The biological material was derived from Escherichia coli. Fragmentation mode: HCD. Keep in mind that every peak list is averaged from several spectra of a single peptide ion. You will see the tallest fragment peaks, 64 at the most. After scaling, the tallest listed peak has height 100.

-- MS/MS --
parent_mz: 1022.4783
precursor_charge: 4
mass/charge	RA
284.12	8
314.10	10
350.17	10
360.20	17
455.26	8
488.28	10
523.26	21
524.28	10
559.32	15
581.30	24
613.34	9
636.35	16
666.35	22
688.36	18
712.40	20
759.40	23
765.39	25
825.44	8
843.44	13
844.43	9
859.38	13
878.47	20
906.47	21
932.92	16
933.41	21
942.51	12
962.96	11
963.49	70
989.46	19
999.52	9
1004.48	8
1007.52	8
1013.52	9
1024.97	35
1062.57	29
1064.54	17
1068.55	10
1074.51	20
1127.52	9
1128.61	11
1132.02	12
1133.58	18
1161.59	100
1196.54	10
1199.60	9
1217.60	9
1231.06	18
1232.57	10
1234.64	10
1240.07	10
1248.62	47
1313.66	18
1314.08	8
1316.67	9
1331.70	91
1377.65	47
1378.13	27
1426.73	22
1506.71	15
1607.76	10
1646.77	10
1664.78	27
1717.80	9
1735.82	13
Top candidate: AADN[Deamidated]KKPVN[Deamidated]SWTC[Carbamidomethyl]EDFLAVDESFQ[Deamidated]PTAVGFAEALNNK, probability 90%
Formula: C180H268N44O63S; Monoisotopic mass: 4085.8841 Da; Matched intensity: 37%; Organism: Escherichia coli; Residues whose order the peaks leave open: A1-V8, N9-F16, L17-F23, L34-K37
Ion assignments:
488.28: y4
559.32: y5
688.36: y6
759.40: y7
906.47: y8
963.49: y9
1062.57: y10
1133.58: y11
1234.64: y12
1331.70: y13
666.35: y13++
825.44: b8
933.41: b16++
1314.08: b23++
1664.78: b30++
523.26: y10-NH3++
1217.60: y12-NH3
1378.13: y25-H2O++
1196.54: b11-NH3